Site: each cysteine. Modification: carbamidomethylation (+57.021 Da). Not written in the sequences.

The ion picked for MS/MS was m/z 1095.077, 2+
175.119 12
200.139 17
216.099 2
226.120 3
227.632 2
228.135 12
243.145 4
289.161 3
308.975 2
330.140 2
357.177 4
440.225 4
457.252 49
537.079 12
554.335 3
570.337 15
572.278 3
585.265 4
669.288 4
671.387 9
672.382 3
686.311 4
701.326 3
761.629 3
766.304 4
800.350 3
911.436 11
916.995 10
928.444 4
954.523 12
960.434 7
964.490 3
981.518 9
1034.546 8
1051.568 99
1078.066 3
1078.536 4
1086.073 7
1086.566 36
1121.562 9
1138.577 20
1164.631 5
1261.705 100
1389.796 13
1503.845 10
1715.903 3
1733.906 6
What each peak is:
y1 +R 175.119
y2 +N 289.161
y4 +PA 457.252
y5 +L 570.337
y6 +T 671.387
y8 +PW 954.523
y9 +P 1051.568
y11 +PL 1261.705
y12 +K 1389.796
y13 +N 1503.845
y17²⁺ 916.995
y18²⁺ +E 981.518
b2 +NI 228.135
b3 +E 357.177
b6 +GGN 585.265
b7 +T 686.311
b8 +N 800.350
b9 +K 928.444
b11 +PL 1138.577
y4-NH3 440.225
y9-NH3 1034.546
b7-NH3 669.288
b9-NH3 911.436
b11-NH3 1121.562
a2 200.139
parent-H2O²⁺ 1086.073
parent-NH3²⁺ 1086.566
int(NT) 216.099
int(NK) 243.145
int(NTN) 330.140
Suggested sequence: NIEGGNTNKPLPPWTLPANR
Conf.: confident
Formula: C97H153N29O29 | Theoretical neutral mass: 2188.1389 Da | Explained intensity: 88% | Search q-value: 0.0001 | Protein: Lipoprotein (MXAN_6622, Q1CXY3) | Location: 56-75 | Neutral mass: 2188.139 Da | Residues whose order the peaks leave open: N1-I2, G4-N6, P10-L11, P13-W14, P17-A18

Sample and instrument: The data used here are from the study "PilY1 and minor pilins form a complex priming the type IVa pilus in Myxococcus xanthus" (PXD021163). The sample was taken from Myxococcus xanthus DK 1622. Conditions of this sample: strain: DK1622 derivative. Digestion of the proteins employed trypsin. Run on Q Exactive.